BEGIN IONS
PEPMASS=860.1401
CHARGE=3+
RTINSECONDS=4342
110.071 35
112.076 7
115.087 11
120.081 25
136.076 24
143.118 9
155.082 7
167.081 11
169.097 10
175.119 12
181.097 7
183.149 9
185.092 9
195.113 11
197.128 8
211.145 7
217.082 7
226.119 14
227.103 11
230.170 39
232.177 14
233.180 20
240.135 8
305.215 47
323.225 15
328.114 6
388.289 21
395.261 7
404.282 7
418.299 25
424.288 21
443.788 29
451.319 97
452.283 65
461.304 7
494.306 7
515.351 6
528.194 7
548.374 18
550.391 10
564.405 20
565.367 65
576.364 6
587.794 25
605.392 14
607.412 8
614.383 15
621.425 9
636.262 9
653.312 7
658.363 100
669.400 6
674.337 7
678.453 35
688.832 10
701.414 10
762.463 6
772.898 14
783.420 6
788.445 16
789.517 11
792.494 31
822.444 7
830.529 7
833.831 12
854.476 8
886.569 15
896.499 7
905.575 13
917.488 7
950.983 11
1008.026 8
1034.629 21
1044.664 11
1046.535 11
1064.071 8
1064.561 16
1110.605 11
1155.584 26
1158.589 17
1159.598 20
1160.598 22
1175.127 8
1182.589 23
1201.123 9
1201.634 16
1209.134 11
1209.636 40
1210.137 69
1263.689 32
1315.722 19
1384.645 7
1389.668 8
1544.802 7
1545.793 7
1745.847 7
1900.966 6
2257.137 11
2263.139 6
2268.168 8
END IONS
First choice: [TMTpro]-FLINLEGGDIREESSYK[TMTpro], 99%
PTMs: a TMTpro tag on the N-terminus and a TMTpro tag on K17; Chemical formula: C103[13C]14H186N24[15N]4O36; Explained intensity: 44%; Backbone bonds with an ion: 13 of 16; Source protein: Isoleucine--tRNA ligase, mitochondrial (IARS2, Q9NSE4); Protein positions: 960-976; Organism: Homo sapiens; Neutral mass: 2577.398 Da; Stretches of unproven order: G7-D9, I10-R11
Ion assignments: y8++ = 658.363 | y1 = 451.319 | b1 = 452.283 | b2 = 565.367 | intact tag = 305.215 | b3 = 678.453 | b9 = 1263.689 | b4 = 792.494 | imm(F) = 120.081 | imm(Y) = 136.076 | b6 = 1034.629 | a1 = 424.288 | y8 = 1315.722 | y4 = 788.445 | b16++ = 1064.561 | y2 = 614.383 | y11++ = 772.898 | b5 = 905.575 | y6 = 1046.535 | y14++ = 950.983 | y3 = 701.414 | y16++ = 1064.071 | prec-NH3+++ = 854.476 | y5 = 917.488 | y11 M+1 = 1545.793 | y11 = 1544.802 | int(ES) = 217.082 | y14 = 1900.966

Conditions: Organism of origin: Homo sapiens. The sample: strain: HEC-50B; material: cells; time: 12 days culture; extract: phosphopeptides (Fe-NTA enrichment); mixed conditions: wild type and MAPK14 knockout, 2D monolayer and 3D spheroid; fraction: 4. Digestion protease: trypsin. Instrument used: Orbitrap Exploris 480. Fragmentation used: HCD.